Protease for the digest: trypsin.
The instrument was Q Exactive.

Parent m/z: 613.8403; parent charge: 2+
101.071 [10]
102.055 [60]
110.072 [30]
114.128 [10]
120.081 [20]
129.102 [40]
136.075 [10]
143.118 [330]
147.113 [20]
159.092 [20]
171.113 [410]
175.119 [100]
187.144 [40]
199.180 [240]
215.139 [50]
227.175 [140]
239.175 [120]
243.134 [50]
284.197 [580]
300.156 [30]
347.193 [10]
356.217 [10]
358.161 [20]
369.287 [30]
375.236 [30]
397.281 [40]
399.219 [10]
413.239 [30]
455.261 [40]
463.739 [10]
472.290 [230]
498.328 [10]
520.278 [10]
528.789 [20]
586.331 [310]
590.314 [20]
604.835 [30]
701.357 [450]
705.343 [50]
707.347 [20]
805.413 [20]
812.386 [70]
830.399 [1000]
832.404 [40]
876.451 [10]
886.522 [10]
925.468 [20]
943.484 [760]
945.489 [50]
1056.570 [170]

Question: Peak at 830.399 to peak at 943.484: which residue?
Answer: The distance between the peaks is 113.085, which fits the residue mass of leucine or isoleucine (L/I), 113.084.

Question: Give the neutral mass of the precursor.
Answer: The neutral mass is 1225.666 Da, from (m/z − 1.00728) × 2.

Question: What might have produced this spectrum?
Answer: GLLLEDNPSIR, probability 99%

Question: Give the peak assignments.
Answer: 102.055 is immonium E; 143.118 is a2+; 171.113 is b2+; 175.119 is y1+; 199.180 is int(LL-CO); 215.139 is int(LE-CO); 227.175 is int(LL); 243.134 is int(LE); 284.197 is b3+; 356.217 is int(LLE); 358.161 is int(LED); 369.287 is a4+; 375.236 is y3+; 397.281 is b4+; 455.261 is y4-NH3+; 472.290 is y4+; 520.278 is y9-NH3++; 528.789 is y9++; 586.331 is y5+; 604.835 is precursor-H2O++; 701.357 is y6+; 812.386 is y7-H2O+; 830.399 is y7+; 925.468 is y8-H2O+; 943.484 is y8+; 1056.570 is y9+

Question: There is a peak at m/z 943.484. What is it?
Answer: The peak at m/z 943.484 is the ion y8+, which here means the last 8 residues (LEDNPSIR), charge 1+.

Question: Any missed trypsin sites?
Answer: No missed sites.